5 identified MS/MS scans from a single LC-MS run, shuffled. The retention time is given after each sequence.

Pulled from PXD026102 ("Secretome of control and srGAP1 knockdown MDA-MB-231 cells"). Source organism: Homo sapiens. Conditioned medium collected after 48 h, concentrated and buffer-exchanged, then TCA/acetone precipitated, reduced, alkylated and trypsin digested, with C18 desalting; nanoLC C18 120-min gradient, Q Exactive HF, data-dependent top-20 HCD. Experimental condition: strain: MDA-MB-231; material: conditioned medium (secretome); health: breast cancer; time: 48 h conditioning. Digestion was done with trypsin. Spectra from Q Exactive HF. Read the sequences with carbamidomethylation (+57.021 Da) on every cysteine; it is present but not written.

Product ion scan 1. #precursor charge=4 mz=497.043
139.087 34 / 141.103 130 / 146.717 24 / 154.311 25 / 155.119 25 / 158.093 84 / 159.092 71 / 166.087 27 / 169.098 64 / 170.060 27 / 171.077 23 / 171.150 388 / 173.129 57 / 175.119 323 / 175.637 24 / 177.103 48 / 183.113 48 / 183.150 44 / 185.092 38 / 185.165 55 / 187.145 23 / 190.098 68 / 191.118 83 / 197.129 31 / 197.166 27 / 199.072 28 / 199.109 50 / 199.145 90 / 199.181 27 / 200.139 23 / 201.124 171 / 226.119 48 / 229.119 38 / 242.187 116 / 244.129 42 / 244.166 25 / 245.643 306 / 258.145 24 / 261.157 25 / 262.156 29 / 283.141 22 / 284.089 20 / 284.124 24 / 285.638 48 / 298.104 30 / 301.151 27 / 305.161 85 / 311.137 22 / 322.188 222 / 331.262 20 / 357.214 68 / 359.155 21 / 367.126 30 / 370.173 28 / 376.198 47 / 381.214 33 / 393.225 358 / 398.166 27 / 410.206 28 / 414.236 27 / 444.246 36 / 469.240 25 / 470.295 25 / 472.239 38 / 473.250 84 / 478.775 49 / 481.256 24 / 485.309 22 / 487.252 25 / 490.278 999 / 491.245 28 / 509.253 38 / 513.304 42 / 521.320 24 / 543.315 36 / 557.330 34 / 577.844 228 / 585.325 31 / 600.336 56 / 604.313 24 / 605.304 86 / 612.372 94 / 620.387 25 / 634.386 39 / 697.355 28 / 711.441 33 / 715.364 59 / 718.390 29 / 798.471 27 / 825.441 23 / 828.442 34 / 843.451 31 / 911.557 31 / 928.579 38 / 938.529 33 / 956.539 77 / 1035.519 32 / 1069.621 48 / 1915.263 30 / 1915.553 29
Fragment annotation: 175.119 = y1, 322.188 = y2, 393.225 = y3, 490.278 = y4, 245.643 = y4^2+, 605.304 = y5, 718.390 = y6, 199.145 = b2, 612.372 = b6, 711.441 = b7, 798.471 = b8, 911.557 = b9, 577.844 = b11^2+, 634.386 = b12^2+, 158.093 = y1-NH3, 305.161 = y2-NH3, 376.198 = y3-NH3, 473.250 = y4-NH3, 171.150 = a2, 141.103 = int(PA-CO), 169.098 = int(PA), 173.129 = int(SL-CO), 183.113 = int(SL-H2O), 201.124 = int(SL), 229.119 = int(DI), 242.187 = int(LK), 244.129 = int(KD), 284.124 = int(DPA), 301.151 = int(KGD), 357.214 = int(LKD), 359.155 = int(GDVS), 414.236 = int(LKGD), 444.246 = int(SLKD), 470.295 = int(LKDI)
First choice: VVLKGDVSLKDIIDPAFR (confidence 99%)
Elution time: 57.6 minutes

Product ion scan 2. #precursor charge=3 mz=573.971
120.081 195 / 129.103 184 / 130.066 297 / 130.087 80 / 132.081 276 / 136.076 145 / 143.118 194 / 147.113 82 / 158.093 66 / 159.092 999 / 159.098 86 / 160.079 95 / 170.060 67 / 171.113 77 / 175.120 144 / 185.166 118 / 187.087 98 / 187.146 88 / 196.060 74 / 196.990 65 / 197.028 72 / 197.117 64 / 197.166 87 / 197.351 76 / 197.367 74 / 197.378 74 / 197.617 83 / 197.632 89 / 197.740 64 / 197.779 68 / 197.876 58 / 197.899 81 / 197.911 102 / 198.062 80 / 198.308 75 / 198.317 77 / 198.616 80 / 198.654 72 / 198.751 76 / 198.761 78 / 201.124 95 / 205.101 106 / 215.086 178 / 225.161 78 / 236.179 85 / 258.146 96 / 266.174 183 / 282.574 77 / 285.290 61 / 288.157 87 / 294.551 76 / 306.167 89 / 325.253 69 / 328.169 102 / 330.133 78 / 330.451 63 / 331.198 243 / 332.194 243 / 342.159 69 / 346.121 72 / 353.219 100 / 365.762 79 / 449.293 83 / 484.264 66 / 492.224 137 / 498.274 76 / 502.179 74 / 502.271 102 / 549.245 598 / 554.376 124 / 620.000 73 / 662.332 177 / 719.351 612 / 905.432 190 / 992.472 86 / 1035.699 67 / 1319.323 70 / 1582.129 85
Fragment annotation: 147.113 = y1, 332.194 = y3, 492.224 = y4, 549.245 = y5, 662.332 = y6, 719.351 = y7, 905.432 = y8, 992.472 = y9, 502.271 = b5, 129.103 = y1-H2O, 130.087 = y1-NH3, 258.146 = y2-NH3, 215.086 = b2-H2O, 328.169 = b3-H2O, 484.264 = b5-H2O, 205.101 = a2, 346.121 = int(CGQ), 159.092 = imm. W
First choice: MTLVGIISWGLGCGQK (confidence 99%)
Elution time: 80.9 minutes

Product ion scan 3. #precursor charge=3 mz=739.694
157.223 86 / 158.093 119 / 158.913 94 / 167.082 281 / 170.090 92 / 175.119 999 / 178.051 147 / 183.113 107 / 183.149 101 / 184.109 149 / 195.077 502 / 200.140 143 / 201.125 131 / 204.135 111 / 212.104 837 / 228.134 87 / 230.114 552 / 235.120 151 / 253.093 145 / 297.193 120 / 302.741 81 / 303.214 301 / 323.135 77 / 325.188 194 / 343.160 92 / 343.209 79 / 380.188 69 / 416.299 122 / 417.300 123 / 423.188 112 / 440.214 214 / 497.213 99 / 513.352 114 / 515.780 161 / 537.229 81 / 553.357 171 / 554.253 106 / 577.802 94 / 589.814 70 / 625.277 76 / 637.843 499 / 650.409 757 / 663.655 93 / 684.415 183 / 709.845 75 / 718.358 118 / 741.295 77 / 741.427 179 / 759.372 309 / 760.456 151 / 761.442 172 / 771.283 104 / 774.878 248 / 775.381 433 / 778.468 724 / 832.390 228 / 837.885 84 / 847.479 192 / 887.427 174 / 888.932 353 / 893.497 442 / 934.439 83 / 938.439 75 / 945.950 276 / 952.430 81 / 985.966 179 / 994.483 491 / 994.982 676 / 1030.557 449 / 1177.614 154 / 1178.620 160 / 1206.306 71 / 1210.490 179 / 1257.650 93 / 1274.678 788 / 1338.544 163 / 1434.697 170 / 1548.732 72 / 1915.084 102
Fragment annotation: 175.119 = y1, 303.214 = y2, 416.299 = y3, 553.357 = y4, 650.409 = y5, 778.468 = y6, 893.497 = y7, 1030.557 = y8, 515.780 = y8^2+, 1177.614 = y9, 1274.678 = y10, 637.843 = y10^2+, 1434.697 = y11, 1548.732 = y12, 774.878 = y12^2+, 832.390 = y13^2+, 888.932 = y14^2+, 945.950 = y15^2+, 994.483 = y16^2+, 230.114 = b2, 158.093 = y1-NH3, 200.140 = y3-NH3^2+, 761.442 = y6-NH3, 1257.650 = y10-NH3, 985.966 = y16-NH3^2+, 212.104 = b2-H2O, 228.134 = int(NL), 235.120 = int(PH), 253.093 = int(HD), 325.188 = int(PNL), 343.160 = int(NLD), 440.214 = int(PNLD), 497.213 = int(PFHD), 554.253 = int(PNLDN), 625.277 = int(PFHDQ), 775.381 = y12^2+ isotope, 994.982 = y16^2+ isotope, 1178.620 = y9 isotope
First choice: TQPNLDNCPFHDQPHLKR (confidence 99%)
Elution time: 32.9 minutes

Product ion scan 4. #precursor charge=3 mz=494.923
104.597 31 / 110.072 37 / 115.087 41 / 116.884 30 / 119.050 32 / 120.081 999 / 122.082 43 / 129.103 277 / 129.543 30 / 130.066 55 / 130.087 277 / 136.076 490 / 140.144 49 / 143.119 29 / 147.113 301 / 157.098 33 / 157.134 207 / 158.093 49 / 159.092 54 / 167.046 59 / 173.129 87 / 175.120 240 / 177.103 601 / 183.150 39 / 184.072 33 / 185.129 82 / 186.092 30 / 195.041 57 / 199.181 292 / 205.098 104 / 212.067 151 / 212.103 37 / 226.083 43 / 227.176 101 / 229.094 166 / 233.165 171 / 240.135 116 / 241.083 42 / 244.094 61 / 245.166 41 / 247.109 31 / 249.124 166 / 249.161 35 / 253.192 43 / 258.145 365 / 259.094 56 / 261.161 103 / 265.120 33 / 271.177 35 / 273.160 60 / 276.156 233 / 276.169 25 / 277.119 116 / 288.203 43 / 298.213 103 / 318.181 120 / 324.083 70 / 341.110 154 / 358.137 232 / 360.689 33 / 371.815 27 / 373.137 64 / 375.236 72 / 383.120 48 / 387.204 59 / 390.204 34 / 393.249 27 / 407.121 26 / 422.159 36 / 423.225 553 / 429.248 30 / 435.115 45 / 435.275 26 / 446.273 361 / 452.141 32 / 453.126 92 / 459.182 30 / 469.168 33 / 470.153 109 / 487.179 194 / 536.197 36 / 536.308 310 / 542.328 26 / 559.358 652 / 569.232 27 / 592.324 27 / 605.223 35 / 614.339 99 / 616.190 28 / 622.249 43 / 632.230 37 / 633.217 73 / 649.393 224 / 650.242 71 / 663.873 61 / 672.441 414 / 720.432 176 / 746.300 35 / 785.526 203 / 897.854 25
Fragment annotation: 147.113 = y1, 276.156 = y2, 423.225 = y3, 536.308 = y4, 649.393 = y5, 720.432 = y6, 229.094 = b2, 358.137 = b3, 487.179 = b4, 650.242 = b5, 129.103 = y1-H2O, 130.087 = y1-NH3, 258.145 = y2-H2O, 212.067 = b2-NH3, 341.110 = b3-NH3, 469.168 = b4-H2O, 470.153 = b4-NH3, 632.230 = b5-H2O, 633.217 = b5-NH3, 746.300 = b6-NH3, 459.182 = a4, 622.249 = a5, 157.134 = int(LA-CO), 185.129 = int(LA), 199.181 = int(LI-CO), 226.083 = int(NE-H2O), 227.176 = int(LI), 233.165 = int(IF-CO), 241.083 = int(EE-H2O), 244.094 = int(NE), 249.124 = int(FE-CO), 259.094 = int(EE), 261.161 = int(IF), 277.119 = int(FE), 298.213 = int(LAL), 373.137 = int(NEE), 390.204 = int(IFE), 422.159 = int(EEY), 536.197 = int(NEEY), 120.081 = imm. F, 136.076 = imm. Y
First choice: NNEEYLALIFEK (confidence 99%)
Further peaks fit a co-eluting peptide: GFLLLASLR/2 at m/z 495.31, with 175.120 = y1, 205.098 = b2, 288.203 = y2, 318.181 = b3, 375.236 = y3, 446.273 = y4, 559.358 = y5, 672.441 = y6, 785.526 = y7
Elution time: 65.4 minutes

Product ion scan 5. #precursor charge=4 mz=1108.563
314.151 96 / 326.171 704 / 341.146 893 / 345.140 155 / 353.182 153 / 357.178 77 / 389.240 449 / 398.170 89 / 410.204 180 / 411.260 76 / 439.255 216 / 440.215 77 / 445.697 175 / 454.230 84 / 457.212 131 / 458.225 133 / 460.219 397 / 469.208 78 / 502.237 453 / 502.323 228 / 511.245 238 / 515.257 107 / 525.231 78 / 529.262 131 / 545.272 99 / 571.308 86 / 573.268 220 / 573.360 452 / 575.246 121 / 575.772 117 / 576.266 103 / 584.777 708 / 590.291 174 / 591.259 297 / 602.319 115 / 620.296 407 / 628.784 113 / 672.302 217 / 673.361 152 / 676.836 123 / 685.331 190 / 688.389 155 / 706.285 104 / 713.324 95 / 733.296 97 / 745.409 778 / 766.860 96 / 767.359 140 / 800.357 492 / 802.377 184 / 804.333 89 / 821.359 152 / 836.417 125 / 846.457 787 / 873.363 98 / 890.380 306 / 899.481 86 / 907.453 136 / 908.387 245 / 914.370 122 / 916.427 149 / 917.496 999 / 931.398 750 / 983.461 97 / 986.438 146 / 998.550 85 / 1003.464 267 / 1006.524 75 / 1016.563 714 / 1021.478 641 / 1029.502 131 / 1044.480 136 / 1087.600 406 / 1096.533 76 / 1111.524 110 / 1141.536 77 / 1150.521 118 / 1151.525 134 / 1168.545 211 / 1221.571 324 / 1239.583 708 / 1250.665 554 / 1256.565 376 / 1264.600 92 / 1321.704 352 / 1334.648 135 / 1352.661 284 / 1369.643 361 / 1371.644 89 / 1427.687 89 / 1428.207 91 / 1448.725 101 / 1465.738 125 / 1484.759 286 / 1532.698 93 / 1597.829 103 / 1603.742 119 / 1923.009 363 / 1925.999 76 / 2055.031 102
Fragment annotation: 389.240 = y3, 502.323 = y4, 573.360 = y5, 688.389 = y6, 745.409 = y7, 846.457 = y8, 917.496 = y9, 1016.563 = y10, 1087.600 = y11, 1250.665 = y12, 1321.704 = y13, 1484.759 = y14, 1923.009 = y18, 590.291 = b5, 821.359 = b7, 908.387 = b8, 1021.478 = b9, 1168.545 = b10, 1239.583 = b11, 1352.661 = b12, 1465.738 = b13, 899.481 = y9-H2O, 998.550 = y10-H2O, 353.182 = b3-NH3, 410.204 = b4-NH3, 573.268 = b5-NH3, 733.296 = b6-NH3, 804.333 = b7-NH3, 890.380 = b8-H2O, 1003.464 = b9-H2O, 1151.525 = b10-NH3, 1221.571 = b11-H2O, 1334.648 = b12-H2O, 1448.725 = b13-NH3, 326.171 = int(PLD), 341.146 = int(PQD), 345.140 = int(ATGD), 357.178 = int(GDAL), 398.170 = int(YAY), 439.255 = int(PLDL), 454.230 = int(LPQD), 457.212 = int(MPLD), 460.219 = int(PSFQ), 469.208 = int(YAYA), 525.231 = int(PQDPS), 591.259 = int(PSFQM), 602.319 = int(PLDLY), 672.302 = int(PQDPSF)
First choice: QLQGYCASLFAILLPQDPSFQMPLDLYAYAVATGDALLEK (confidence 99%)
Elution time: 108.0 minutes